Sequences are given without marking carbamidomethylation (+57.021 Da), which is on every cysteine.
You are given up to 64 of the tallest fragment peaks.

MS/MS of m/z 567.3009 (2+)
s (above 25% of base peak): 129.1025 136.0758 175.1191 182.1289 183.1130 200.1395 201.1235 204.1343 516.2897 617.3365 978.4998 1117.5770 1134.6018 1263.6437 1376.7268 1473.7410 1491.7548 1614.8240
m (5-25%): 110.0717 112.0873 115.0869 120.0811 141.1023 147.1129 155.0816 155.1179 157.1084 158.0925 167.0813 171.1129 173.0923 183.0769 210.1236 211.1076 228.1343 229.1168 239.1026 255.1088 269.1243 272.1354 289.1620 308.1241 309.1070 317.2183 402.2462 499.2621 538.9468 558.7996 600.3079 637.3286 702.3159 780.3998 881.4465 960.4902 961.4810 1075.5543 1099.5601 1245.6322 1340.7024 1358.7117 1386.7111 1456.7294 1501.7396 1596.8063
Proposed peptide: EANGGQFLLGK
Estimated confidence: moderate
Alternative assignments: RTSTATGAVGGR, very weak
The fragments do not clearly separate these candidates.
Fragment matches (first sequence): imm F (120.0811) | y1-H2O (129.1025) | y1 (147.1129) | a2 (173.0923) | b2-H2O (183.0769) | y2 (204.1343) | y3 (317.2183)

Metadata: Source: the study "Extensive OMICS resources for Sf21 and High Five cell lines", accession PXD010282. The study covers Spodoptera frugiperda and Trichoplusia ni. Experimental condition: strain: Sf21; material: cells; extract: tryptic peptides, high pH reversed-phase prefractionated; method: MaxQuant Andromeda peak list, HCD FTMS. Proteins were digested with trypsin. Fragment m/z values are singly charged equivalents where a charge could be assigned, and as recorded otherwise.